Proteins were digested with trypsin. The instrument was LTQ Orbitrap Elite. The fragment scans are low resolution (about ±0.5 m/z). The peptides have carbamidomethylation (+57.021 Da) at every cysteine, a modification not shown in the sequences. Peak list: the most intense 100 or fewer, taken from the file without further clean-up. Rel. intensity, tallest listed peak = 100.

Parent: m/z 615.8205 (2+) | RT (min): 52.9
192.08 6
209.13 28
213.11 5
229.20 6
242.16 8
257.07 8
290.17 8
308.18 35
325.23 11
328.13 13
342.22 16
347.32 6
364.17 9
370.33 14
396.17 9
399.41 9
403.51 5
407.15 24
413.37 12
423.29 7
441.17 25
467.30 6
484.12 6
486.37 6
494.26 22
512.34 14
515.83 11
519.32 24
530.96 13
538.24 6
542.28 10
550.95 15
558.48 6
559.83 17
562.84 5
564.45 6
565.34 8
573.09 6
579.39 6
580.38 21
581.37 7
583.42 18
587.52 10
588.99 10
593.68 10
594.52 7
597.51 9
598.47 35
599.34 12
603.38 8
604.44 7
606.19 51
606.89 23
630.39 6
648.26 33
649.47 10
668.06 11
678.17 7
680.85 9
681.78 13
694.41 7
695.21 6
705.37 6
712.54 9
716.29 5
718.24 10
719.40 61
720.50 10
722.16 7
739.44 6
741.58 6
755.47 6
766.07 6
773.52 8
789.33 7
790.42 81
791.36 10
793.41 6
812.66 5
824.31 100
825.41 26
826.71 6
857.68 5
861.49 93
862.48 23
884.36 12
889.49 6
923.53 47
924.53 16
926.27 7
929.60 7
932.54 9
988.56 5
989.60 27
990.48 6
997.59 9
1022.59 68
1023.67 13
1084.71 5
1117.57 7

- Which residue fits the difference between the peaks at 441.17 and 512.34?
  Observed difference: 71.17. Matching residue: alanine (A). Residue mass: 71.04.

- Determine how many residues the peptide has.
  It has 14 residues.

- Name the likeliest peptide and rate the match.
  LGAGAAAAEGDLSK
Conf.: 0.99

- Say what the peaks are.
  - y3 +LSK, 347.32
- y5 +GD, 519.32
- y6 +E, 648.26
- y7 +A, 719.40
- y8 +A, 790.42
- y9 +A, 861.49
- y10 +A, 932.54
- y11 +G, 989.60
- y12 2+ +A, 530.96
- y13 +G, 1117.57
- b3 +LGA, 242.16
- b5 +GA, 370.33
- b6 +A, 441.17
- b7 +A, 512.34
- b8 +A, 583.42
- b9 +E, 712.54
- b11 +GD, 884.36
- b12 +L, 997.59
- b13 +S, 1084.71
- y6-H2O, 630.39
- b6-H2O, 423.29
- b7-H2O, 494.26
- b8-H2O, 565.34
- b9-H2O, 694.41
- a5, 342.22
- a6, 413.37
- parent-H2O 2+, 606.89
- y7 13C, 720.50
- y8 13C, 791.36
- y9 13C, 862.48
- y11 13C, 990.48